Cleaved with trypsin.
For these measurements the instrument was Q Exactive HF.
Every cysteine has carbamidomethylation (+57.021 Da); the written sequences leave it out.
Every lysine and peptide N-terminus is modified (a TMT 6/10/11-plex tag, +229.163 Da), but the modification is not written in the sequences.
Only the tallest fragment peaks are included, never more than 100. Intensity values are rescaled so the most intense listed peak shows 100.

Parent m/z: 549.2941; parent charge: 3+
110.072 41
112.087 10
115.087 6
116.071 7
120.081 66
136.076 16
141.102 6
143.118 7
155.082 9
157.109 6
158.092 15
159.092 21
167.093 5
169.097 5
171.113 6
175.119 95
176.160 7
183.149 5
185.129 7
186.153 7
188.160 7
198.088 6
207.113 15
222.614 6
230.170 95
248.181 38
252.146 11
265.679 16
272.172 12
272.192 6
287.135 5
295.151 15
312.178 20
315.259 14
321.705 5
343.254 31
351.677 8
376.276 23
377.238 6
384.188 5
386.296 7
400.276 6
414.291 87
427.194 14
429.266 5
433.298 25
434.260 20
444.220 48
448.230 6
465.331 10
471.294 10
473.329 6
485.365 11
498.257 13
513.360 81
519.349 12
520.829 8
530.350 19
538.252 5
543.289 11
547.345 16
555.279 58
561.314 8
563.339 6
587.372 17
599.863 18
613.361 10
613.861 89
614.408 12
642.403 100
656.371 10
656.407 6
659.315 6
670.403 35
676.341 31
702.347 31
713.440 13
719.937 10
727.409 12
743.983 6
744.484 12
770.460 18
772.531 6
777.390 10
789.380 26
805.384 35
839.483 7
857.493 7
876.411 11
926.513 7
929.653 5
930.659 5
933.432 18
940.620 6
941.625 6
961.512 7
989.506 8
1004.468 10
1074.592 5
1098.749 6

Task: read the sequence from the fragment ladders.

Converting the precursor at m/z 549.2941 (3+) to neutral mass gives 1644.860 Da.

y fragments, read from the C-terminus, starting with one water and one proton (19.018):
y1 175.119: +156.101 = R
y2 312.178: +137.059 = H
y3 498.257: +186.079 = W
y4 555.279: +57.022 = G
y5 702.347: +147.068 = F
y6 789.380: +87.033 = S
y7 876.411: +87.031 = S
y8 933.432: +57.021 = G
y9 1004.468: +71.036 = A
Remaining mass between the last y ion and MH+: 641.40 = a gap, left open

b ions: N-terminus first, starting mass one proton (1.007):
b1 343.254: +342.247 = L/I with the terminal +229.16
b2 414.291: +71.037 = A
b3 513.360: +99.069 = V
b4 642.403: +129.043 = E
b5 713.440: +71.037 = A
b6 770.460: +57.020 = G
b7 857.493: +87.033 = S

Calculated mass 1644.858 Da; matched peptide LAVEAGSSFGWHR. The masses do not tell L from I, so that choice is not read from the ladders.

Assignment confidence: confident, 99%
Interpreted peaks:
ion	m/z
y1	175.119
y2	312.178
y3	498.257
y4	555.279
y5	702.347
y5 2+	351.677
y6	789.380
y7	876.411
y8	933.432
y9	1004.468
b1	343.254
b2	414.291
b3	513.360
b4	642.403
b5	713.440
b6	770.460
b7	857.493
y1-H2O	157.109
y1-NH3	158.092
y2-NH3	295.151
y4-NH3	538.252
b7-H2O	839.483
b8-H2O	926.513
a1	315.259
a2	386.296
a3	485.365
a4	614.408
p-H2O 3+	543.289
int. AV-CO	143.118
int. AV	171.113
Imm-H	110.072
Imm-R-NH3	112.087
Imm-F	120.081
Imm-W	159.092
tag ion	230.170